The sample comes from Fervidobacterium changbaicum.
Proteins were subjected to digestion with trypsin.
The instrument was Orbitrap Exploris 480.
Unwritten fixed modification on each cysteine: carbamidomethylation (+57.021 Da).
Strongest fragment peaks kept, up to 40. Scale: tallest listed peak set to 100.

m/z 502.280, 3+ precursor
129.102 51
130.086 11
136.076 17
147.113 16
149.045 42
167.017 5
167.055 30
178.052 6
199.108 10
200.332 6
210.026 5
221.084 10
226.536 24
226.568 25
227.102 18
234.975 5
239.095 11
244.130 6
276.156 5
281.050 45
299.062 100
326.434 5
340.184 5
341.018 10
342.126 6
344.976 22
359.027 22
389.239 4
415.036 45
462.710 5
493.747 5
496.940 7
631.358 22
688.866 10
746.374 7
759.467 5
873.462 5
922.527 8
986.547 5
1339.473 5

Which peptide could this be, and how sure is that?
#1 KDPELYKELLEK 99%

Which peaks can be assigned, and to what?
y1 +K at 147.113 | y2 +E at 276.156 | y3 +L at 389.239 | y5 +EL at 631.358 | y6 +K at 759.467 | y7 +Y at 922.527 | y11²⁺ at 688.866 | b2 +KD at 244.130 | b6 at 746.374 | y1-H2O at 129.102 | y1-NH3 at 130.086 | b2-NH3 at 227.102 | b8-NH3²⁺ at 493.747 | Imm-Y at 136.076

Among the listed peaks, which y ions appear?
y1, y2, y3, y5, y6, y7 and y11.